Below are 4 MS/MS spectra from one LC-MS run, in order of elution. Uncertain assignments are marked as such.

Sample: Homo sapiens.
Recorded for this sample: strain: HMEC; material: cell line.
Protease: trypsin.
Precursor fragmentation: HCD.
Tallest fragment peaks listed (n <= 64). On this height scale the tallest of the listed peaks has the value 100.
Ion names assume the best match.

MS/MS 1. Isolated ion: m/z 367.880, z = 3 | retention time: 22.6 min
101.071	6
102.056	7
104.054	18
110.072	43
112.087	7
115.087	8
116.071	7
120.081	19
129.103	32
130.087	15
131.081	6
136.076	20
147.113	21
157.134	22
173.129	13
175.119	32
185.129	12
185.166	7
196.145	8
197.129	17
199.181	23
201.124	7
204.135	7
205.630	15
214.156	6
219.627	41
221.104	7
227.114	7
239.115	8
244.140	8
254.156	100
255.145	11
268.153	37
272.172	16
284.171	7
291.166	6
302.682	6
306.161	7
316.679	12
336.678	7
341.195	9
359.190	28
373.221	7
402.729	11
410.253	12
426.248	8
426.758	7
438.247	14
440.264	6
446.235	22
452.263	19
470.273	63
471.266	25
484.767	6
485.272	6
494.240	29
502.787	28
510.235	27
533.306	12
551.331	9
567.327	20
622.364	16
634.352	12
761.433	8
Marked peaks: 175.119 (y1), 272.172 (y2), 373.221 (y3), 470.273 (y4), 567.327 (y5), 284.171 (y5 2+), 761.433 (y7), 502.787 (y9 2+), 341.195 (b3), 438.247 (b4), 219.627 (b4 2+), 268.153 (b5 2+), 316.679 (b6 2+), 255.145 (y2-NH3), 452.263 (y4-H2O), 410.253 (a4), 112.087 (imm R-NH3)
Ranking:
* PSRPPPPTPR 0.90
Mods: none; Protein's organism: Homo sapiens; Measured neutral mass: 1100.618 Da

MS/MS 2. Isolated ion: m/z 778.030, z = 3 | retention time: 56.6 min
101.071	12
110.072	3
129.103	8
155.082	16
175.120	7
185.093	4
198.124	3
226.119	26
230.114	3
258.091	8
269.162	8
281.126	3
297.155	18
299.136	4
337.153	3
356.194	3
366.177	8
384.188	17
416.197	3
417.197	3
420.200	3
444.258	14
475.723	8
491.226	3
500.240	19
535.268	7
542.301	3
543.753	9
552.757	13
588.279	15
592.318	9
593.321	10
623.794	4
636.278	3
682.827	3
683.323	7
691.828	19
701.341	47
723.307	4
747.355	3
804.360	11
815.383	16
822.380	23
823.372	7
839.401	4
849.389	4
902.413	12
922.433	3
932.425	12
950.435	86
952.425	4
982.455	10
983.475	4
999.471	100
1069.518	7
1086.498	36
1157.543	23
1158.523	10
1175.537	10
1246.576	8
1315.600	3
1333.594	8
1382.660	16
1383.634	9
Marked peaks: 175.120 (y1), 444.258 (y4), 701.341 (y6), 815.383 (y7), 902.413 (y8), 999.471 (y9), 500.240 (y9 2+), 1086.498 (y10), 543.753 (y10 2+), 1157.543 (y11), 1382.660 (y14), 691.828 (y14 2+), 636.278 (b6), 723.307 (b7), 822.380 (b8), 950.435 (b9), 475.723 (b9 2+), 552.757 (b11 2+), 1175.537 (b12), 588.279 (b12 2+), 1246.576 (b13), 623.794 (b13 2+), 1333.594 (b14), 683.323 (y6-H2O), 982.455 (y9-NH3), 491.226 (y9-H2O 2+), 682.827 (y14-H2O 2+), 747.355 (y15-NH3 2+), 804.360 (b8-H2O), 932.425 (b9-H2O), 1158.523 (b12-NH3), 1315.600 (b14-H2O), 922.433 (a9), 155.082 (internal-PG), 185.093 (internal-SP), 198.124 (internal-QP-CO), 226.119 (internal-QP), 230.114 (internal-AAS), 258.091 (internal-PC[+57.0215]), 281.126 (internal-PSN-H2O), 297.155 (internal-PGAA), 299.136 (internal-PSN), 384.188 (internal-PGAAS), 420.200 (internal-PGHQ), 101.071 (imm Q), 110.072 (imm H)
Ranking:
* TPGHQN[+0.9840]SVQPGAASPSNPC[+57.0215]PATR 0.55
* TPGHQ[+0.9840]NSVQPGAASPSNPC[+57.0215]PATR 0.40
The doubt is over which residue is modified.
Protein's organism: Homo sapiens; Measured neutral mass: 2331.068 Da

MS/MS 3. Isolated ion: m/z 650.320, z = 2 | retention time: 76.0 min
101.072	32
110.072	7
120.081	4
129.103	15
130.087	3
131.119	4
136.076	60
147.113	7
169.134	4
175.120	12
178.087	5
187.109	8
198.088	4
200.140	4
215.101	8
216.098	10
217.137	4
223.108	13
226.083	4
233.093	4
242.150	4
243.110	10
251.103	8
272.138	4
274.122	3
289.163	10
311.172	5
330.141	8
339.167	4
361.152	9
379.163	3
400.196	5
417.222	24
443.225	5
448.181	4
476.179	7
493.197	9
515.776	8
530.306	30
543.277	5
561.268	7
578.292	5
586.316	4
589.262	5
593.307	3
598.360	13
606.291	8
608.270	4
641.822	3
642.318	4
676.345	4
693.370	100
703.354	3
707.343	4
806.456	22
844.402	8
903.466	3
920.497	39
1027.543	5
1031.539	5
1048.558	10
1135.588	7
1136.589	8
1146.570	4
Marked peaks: 175.120 (y1), 289.163 (y2), 417.222 (y3), 530.306 (y4), 693.370 (y5), 806.456 (y6), 920.497 (y7), 1048.558 (y8), 1135.588 (y9), 251.103 (b2), 379.163 (b3), 606.291 (b5), 272.138 (y2-NH3), 400.196 (y3-NH3), 676.345 (y5-NH3), 903.466 (y7-NH3), 1031.539 (y8-NH3), 233.093 (b2-H2O), 361.152 (b3-H2O), 476.179 (b4-NH3), 589.262 (b5-NH3), 223.108 (a2), 578.292 (a5), 198.088 (internal-SQ-H2O), 216.098 (internal-SQ), 242.150 (internal-IQ), 243.110 (internal-QN), 330.141 (internal-SQN), 443.225 (internal-SQNI), 101.072 (imm Q), 136.076 (imm Y), 1136.589 (y9 isotope)
Ranking:
* YSQNIYIQNR picked at isotope +1 0.90
Mods: none; Protein's organism: Homo sapiens; Measured neutral mass: 1298.625 Da (M+1 peak)

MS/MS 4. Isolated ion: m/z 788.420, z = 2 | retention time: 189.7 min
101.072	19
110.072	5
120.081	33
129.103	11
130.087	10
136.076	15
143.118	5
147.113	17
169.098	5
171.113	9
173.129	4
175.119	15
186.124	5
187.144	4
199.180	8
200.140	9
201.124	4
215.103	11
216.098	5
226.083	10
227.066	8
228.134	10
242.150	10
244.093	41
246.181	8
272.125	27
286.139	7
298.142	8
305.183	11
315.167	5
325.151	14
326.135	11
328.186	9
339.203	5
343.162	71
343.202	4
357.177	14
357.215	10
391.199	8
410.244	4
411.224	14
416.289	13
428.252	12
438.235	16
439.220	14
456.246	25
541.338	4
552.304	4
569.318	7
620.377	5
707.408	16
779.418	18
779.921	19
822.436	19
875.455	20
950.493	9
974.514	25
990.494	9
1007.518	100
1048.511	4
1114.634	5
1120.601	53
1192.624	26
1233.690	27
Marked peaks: 147.113 (y1), 246.181 (y2), 416.289 (y4), 620.377 (y6), 707.408 (y7), 822.436 (y8), 950.493 (y9), 1007.518 (y10), 1120.601 (y11), 1233.690 (y12), 244.093 (b2), 343.162 (b3), 456.246 (b4), 129.103 (y1-H2O), 130.087 (y1-NH3), 990.494 (y10-NH3), 226.083 (b2-H2O), 227.066 (b2-NH3), 325.151 (b3-H2O), 326.135 (b3-NH3), 438.235 (b4-H2O), 439.220 (b4-NH3), 552.304 (b5-NH3), 101.072 (a1), 216.098 (a2), 315.167 (a3), 428.252 (a4), 779.418 (prec-H2O 2+), 143.118 (internal-LG-CO), 171.113 (internal-LG), 215.103 (internal-DV), 328.186 (internal-DVL), 120.081 (imm F), 779.921 (prec-H2O 2+ isotope)
Ranking:
* QDVLLGQDSGFGLVK 0.90
Mods: none; Protein's organism: Homo sapiens; Measured neutral mass: 1574.825 Da